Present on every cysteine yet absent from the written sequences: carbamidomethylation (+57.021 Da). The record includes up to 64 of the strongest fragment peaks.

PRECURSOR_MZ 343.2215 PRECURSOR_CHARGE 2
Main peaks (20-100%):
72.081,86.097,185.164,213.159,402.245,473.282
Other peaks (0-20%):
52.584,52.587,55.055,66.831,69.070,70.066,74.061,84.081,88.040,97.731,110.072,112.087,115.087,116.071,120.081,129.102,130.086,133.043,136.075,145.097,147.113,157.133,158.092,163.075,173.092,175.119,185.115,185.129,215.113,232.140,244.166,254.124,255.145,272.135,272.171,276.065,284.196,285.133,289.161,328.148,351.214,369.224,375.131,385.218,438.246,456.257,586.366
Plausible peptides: {"VLALGGR": 0.99}
PTMs: none
Theoretical neutral mass: 684.4283 Da
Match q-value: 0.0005
Precursor neutral mass: 684.428 Da
Fragment ions: 72.081 = immonium V | 86.097 = immonium L/I | 112.087 = immonium R-NH3 | 157.133 = LA-CO internal | 158.092 = y1-NH3 | 175.119 = y1 | 185.129 = LA internal | 185.164 = a2 | 213.159 = b2 | 215.113 = y2-NH3 | 232.140 = y2 | 272.135 = y3-NH3 | 284.196 = b3 | 289.161 = y3 | 385.218 = y4-NH3 | 402.245 = y4 | 456.257 = y5-NH3 | 473.282 = y5 | 586.366 = y6

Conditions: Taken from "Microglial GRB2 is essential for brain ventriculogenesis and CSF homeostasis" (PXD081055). Species: Mus musculus. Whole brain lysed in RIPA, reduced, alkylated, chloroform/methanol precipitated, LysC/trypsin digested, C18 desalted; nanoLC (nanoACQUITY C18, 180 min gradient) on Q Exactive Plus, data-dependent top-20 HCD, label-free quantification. The sample: material: whole brain; genotype: microglia-specific Grb2 knockout (Cx3cr1-Cre Grb2 fl/fl); health: hydrocephalus. Proteolysis: trypsin. These are HCD spectra acquired on Q Exactive Plus.